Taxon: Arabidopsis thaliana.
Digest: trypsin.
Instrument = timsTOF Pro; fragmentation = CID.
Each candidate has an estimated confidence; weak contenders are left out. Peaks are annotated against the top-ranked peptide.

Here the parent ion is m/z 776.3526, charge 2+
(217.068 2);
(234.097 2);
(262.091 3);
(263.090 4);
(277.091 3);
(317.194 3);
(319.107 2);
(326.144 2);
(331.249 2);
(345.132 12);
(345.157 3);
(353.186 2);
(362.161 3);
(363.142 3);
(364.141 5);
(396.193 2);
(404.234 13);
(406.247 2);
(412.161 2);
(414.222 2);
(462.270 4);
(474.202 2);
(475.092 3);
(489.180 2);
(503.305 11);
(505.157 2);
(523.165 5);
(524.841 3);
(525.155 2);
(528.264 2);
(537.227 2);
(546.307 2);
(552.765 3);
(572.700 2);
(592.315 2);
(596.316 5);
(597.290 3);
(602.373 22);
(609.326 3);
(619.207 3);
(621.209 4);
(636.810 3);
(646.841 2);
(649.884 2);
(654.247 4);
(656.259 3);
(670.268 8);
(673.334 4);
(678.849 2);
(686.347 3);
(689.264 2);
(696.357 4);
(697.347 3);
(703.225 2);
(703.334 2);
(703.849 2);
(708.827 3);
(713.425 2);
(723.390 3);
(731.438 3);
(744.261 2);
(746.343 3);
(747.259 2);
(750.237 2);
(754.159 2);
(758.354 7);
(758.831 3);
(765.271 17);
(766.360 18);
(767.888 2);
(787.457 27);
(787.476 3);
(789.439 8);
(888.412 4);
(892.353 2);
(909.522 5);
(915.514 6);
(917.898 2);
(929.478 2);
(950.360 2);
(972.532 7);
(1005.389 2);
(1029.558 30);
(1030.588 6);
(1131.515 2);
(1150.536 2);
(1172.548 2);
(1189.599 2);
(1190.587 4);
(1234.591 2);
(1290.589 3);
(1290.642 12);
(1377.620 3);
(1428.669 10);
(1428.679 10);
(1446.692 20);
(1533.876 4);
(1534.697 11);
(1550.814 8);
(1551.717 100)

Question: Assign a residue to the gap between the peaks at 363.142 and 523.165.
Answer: Spacing 160.023 -> cysteine (C) with carbamidomethylation, residue mass 160.031.

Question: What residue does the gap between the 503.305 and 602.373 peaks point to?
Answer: The distance between the peaks is 99.068, which fits the residue mass of valine (V), 99.068.

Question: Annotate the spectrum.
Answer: 234.10 (a2), 262.09 (b2), 317.19 (y3), 345.13 (b3-H2O), 363.14 (b3), 404.23 (y4), 503.31 (y5), 505.16 (b4-H2O), 523.17 (b4), 602.37 (y6), 619.21 (b6-H2O), 636.81 (y13-H2O++), 696.36 (y14++), 747.26 (b7-H2O), 765.27 (b7), 787.46 (y8), 915.51 (y9), 950.36 (b9), 972.53 (y10), 1029.56 (y11), 1172.55 (y12-NH3), 1189.60 (y12), 1290.64 (y13), 1377.62 (b14), 1551.72 (prec)

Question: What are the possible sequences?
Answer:
- C(+57.02)TTC(+57.02)GGQGQVVSAAR (confidence 0.99)

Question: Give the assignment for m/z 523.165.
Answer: m/z 523.165 is labelled b4, which refers to the first 4 residues (CTTC), charge 1+.